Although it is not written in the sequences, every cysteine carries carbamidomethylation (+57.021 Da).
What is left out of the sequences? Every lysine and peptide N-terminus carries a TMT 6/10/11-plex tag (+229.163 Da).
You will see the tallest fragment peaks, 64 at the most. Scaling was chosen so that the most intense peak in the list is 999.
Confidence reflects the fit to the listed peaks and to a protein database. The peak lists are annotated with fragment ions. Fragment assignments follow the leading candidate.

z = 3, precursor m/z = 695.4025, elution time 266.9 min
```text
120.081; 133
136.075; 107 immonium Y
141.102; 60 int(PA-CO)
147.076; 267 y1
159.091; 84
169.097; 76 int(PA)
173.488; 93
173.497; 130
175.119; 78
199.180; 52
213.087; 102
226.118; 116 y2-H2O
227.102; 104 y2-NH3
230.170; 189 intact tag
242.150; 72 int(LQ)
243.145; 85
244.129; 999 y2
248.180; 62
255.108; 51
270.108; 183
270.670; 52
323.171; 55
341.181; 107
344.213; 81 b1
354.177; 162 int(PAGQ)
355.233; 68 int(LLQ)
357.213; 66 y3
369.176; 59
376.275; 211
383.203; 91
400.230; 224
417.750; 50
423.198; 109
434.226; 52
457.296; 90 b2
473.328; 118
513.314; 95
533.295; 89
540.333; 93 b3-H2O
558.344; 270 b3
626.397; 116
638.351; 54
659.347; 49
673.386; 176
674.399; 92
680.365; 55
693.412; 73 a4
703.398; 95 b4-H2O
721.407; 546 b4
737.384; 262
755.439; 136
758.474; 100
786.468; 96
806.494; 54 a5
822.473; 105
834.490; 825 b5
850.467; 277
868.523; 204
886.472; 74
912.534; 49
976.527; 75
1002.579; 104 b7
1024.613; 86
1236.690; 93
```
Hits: {"NITYLPAGQSVLLQLPQ": "99%"}
Formula: C93[13C]4H159N22[15N]O27
Cleavages seen: 9 of 16
Species: Sus scrofa

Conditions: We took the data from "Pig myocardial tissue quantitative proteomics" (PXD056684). The sample material stems from Sus scrofa domesticus. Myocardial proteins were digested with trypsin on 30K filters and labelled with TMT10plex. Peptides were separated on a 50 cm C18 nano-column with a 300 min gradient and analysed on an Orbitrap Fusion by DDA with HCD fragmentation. Conditions of this sample: strain: Large White; material: myocardial tissue. Proteins were digested with trypsin. Acquisition: HCD on Orbitrap Fusion.